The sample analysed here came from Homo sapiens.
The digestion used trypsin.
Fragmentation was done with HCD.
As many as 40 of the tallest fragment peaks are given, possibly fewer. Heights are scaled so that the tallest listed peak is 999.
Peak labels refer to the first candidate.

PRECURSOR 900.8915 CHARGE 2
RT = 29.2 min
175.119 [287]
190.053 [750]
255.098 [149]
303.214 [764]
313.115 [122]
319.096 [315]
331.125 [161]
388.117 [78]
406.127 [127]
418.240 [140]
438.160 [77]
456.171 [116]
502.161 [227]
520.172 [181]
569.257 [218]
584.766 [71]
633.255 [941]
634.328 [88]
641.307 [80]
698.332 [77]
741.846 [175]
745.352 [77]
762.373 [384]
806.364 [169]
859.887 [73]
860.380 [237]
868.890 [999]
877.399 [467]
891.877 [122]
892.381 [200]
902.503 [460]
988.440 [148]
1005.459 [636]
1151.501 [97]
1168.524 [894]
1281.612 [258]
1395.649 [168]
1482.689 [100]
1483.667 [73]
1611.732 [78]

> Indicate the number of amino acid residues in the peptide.
Its length is 14 residues.

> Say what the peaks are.
175.12 y1 +R; 303.21 y2 +K; 418.24 y3 +D; 762.37 y6 +QSE; 877.40 y7 +D; 1005.46 y8 +Q; 1168.52 y9 +Y; 584.77 y9^2; 1281.61 y10 +L; 641.31 y10^2; 1395.65 y11 +N; 698.33 y11^2; 1482.69 y12 +S; 741.85 y12^2; 1611.73 y13 +E; 806.36 y13^2; 190.05 b1 +[+42.0106]-M[+15.9949]; 319.10 b2 +E; 406.13 b3 +S; 520.17 b4 +N; 633.26 b5 +L; 745.35 y6-NH3; 860.38 y7-NH3; 988.44 y8-NH3; 1151.50 y9-NH3; 255.10 b2-CH4SO; 388.12 b3-H2O; 456.17 b4-CH4SO; 502.16 b4-H2O; 569.26 b5-CH4SO; 868.89 precursor-CH4SO^2; 891.88 precursor-H2O^2; 892.38 precursor-NH3^2; 313.12 int. ESN-H2O; 331.13 int. ESN

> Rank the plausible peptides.
  [+42.0106]-M[+15.9949]ESNLYQDQSEDKR (0.99)